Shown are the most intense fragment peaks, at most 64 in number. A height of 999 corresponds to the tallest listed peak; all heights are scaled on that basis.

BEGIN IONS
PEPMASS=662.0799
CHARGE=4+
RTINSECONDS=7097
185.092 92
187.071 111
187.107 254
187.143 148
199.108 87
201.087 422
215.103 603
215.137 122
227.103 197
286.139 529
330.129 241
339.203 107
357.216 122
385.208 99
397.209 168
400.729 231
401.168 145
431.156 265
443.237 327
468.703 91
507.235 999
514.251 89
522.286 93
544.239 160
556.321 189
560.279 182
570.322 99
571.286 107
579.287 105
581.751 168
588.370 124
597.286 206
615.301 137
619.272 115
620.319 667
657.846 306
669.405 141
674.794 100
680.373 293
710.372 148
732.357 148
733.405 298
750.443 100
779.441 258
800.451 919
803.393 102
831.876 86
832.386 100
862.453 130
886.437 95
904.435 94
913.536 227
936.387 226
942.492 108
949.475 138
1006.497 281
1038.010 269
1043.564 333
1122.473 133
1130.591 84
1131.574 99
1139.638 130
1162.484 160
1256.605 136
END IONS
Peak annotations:
y5 588.370
y7 800.451
y7(2+) 400.729
y8 913.536
y10 1139.638
y10(2+) 570.322
y19(2+) 1038.010
b2 215.103
b3 286.139
b4 385.208
b5 571.286
a2 187.107
a4 357.216
internal-LPDA 397.209
Putative peptide: VDAVWPGWGHASENPELPDALKEK [90%]
Molecular formula: C120H177N31O37 | Monoisotopic mass: 2644.2922 Da | Share of listed intensity explained: 29%
Looks chimeric with: AEEALTISYGSELIGM(+15.99)QR [z=3] - b2 201.087, b3 330.129, b4 401.168, y4 507.235, b5 514.251, b6 615.301, y5 620.319, y6 733.405, y8 949.475, y9 1006.497

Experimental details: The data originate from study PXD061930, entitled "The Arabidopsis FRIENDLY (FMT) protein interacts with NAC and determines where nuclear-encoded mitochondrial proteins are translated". The sample originates from Arabidopsis thaliana. Sample details: material: seedlings; time: 8 days growth, 6 h biotin labelling; medium: liquid medium; extract: streptavidin-purified biotinylated proteins, on-bead trypsin digest. The proteins underwent trypsin digestion. Acquisition instrument: Q Exactive Plus.